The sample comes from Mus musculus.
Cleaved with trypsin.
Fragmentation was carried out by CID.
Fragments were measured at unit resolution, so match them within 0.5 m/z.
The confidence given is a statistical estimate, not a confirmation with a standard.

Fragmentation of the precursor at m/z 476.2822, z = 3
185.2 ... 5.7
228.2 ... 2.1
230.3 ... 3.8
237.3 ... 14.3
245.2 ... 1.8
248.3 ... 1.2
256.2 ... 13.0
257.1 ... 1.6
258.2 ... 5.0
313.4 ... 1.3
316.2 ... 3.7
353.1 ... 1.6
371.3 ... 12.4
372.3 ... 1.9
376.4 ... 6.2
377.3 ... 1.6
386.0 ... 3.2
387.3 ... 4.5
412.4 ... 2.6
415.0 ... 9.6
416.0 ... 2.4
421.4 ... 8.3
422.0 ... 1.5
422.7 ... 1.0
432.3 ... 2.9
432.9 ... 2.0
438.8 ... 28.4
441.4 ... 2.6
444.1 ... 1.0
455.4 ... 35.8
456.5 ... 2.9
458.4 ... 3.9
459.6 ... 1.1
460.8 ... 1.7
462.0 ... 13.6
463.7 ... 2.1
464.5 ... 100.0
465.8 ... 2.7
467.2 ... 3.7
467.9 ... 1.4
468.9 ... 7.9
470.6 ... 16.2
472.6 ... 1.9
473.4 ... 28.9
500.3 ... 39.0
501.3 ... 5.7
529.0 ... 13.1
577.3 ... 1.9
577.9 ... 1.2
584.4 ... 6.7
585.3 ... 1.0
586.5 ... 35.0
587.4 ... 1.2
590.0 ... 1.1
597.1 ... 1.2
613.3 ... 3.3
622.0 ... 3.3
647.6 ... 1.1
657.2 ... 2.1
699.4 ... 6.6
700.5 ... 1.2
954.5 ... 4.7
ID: (ac)-AAADEPK(tmt)PK(tmt), 0.99
Mods: acetylation on the N-terminus, a TMT 6/10/11-plex tag on K7 and a TMT 6/10/11-plex tag on K9
Calculated mass: 1425.8233 Da
Precursor error: +1.0 ppm
Bond coverage: 7 of 8
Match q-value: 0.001
Precursor neutral mass: 1425.825 Da
Order taken from the database: P6-K7
Labelled peaks:
b(2)	185.2
a(3)	228.2
y(2)^2+	237.3
b(3)	256.2
b(4)	371.3
b(4) M+1	372.3
y(1)	376.4
y(1) M+1	377.3
y(7)^3+	415.0
y(8)^3+	438.8
y(2)-H2O	455.4
y(2)-H2O M+1	456.5
y(4)^2+	464.5
b(7)-H2O^2+	468.9
precursor-H2O^3+	470.6
y(2)	473.4
b(5)	500.3
b(5) M+1	501.3
y(5)^2+	529.0
y(6)^2+	586.5
y(7)^2+	622.0
b(7)	954.5